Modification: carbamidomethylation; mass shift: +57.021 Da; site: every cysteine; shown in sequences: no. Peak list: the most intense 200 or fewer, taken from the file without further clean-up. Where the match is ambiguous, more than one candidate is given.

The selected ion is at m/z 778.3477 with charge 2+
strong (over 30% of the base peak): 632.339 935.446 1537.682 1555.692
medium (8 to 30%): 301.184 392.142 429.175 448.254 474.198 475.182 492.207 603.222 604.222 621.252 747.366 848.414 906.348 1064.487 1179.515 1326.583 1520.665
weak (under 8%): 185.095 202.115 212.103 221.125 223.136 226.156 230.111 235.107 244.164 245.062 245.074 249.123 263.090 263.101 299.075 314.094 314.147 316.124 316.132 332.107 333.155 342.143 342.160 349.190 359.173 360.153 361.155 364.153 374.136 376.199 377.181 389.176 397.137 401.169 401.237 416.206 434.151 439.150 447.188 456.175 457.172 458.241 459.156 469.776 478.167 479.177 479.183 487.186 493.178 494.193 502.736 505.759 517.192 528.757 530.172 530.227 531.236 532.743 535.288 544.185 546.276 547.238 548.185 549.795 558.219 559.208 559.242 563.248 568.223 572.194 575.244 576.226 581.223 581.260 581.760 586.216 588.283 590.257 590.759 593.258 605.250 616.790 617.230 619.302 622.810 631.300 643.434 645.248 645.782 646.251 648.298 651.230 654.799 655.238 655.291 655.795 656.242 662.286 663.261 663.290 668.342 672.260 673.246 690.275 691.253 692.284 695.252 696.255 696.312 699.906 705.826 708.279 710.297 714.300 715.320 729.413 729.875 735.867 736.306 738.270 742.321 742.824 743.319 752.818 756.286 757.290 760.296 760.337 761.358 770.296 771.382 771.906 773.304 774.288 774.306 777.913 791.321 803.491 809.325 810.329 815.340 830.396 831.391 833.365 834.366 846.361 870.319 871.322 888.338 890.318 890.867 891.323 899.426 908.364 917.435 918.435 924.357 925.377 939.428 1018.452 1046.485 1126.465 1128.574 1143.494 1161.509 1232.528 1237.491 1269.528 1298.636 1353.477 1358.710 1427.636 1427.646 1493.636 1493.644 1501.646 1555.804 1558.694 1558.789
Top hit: QTFDESTDPSFGPK (0.99)
Modifications: none | Bond coverage: 12 of 13 | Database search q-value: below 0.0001 | Source protein: Xaa-pro aminopeptidase (CCNA_01593, A0A0H3C8H0) | Measured neutral mass: 1554.681 Da | Residues the ladder does not order: P13-K14
Ion assignments: 244.164 (y2 +PK); 301.184 (y3 +G); 448.254 (y4 +F); 535.288 (y5 +S); 632.339 (y6 +P); 747.366 (y7 +D); 848.414 (y8 +T); 935.446 (y9 +S); 1064.487 (y10 +E); 532.743 (y10++); 1179.515 (y11 +D); 590.257 (y11++); 1326.583 (y12 +F); 1427.636 (y13 +T); 230.111 (b2 +QT); 377.181 (b3 +F); 492.207 (b4 +D); 621.252 (b5 +E); 708.279 (b6 +S); 809.325 (b7 +T); 924.357 (b8 +D); 226.156 (y2-H2O); 830.396 (y8-H2O); 917.435 (y9-H2O); 1046.485 (y10-H2O); 1161.509 (y11-H2O); 581.260 (y11-H2O++); 212.103 (b2-H2O); 359.173 (b3-H2O); 360.153 (b3-NH3); 474.198 (b4-H2O); 475.182 (b4-NH3); 690.275 (b6-H2O); 691.253 (b6-NH3); 791.321 (b7-H2O); 906.348 (b8-H2O); 1237.491 (b11-H2O); 202.115 (a2); 349.190 (a3); 593.258 (a5); 1555.692 (prec); 235.107 (SF internal); 245.074 (DE internal); 249.123 (TF internal); 263.101 (FD internal); 332.107 (DES internal); 374.136 (FDE-H2O internal); 392.142 (FDE internal); 401.169 (STDP internal); 447.188 (DPSF internal); 479.177 (FDES internal); 361.155 (b3-NH3 isotope); 590.759 (y11++ isotope); 810.329 (b7 isotope)

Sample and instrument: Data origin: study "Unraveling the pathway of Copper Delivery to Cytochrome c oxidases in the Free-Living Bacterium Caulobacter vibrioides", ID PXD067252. Biological source: Caulobacter vibrioides NA1000. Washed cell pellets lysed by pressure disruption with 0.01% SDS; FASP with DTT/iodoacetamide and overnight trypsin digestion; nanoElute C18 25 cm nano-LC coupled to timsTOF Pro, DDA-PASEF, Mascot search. Sample conditions: strain: NA1000; material: whole cells. The peptides come from proteins digested with trypsin. Instrument for these spectra: timsTOF Pro.